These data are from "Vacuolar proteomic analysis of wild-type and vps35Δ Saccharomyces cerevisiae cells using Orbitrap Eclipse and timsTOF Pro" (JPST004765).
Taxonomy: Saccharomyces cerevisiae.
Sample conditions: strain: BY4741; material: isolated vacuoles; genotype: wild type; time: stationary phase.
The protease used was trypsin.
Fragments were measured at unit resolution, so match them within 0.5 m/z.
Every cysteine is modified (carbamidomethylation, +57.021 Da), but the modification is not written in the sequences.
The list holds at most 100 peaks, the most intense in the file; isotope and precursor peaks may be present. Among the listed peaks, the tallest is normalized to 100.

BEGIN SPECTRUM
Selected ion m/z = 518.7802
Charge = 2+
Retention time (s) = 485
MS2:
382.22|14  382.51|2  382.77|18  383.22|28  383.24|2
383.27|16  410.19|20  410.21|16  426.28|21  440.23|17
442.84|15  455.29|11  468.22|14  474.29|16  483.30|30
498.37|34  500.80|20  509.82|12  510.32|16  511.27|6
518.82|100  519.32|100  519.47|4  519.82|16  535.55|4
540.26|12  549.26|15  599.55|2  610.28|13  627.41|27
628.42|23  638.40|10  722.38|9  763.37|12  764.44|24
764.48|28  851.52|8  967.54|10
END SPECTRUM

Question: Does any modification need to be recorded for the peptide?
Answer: Modifications to report: none.

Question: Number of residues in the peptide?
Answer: Its length is 10 residues.

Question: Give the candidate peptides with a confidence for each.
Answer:
  AGGSHEPIIR - good
  AGGSHEPLIR - speculative
The I/L forms fit the peaks equally well.

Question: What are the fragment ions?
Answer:
498.37 → y4
627.41 → y5 +E
764.48 → y6 +H
382.77 → y6++
851.52 → y7 +S
426.28 → y7++
483.30 → y9++ +GG
410.19 → b5
509.82 → p-H2O++

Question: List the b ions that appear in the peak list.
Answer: b5.

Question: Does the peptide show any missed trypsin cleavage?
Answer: Zero.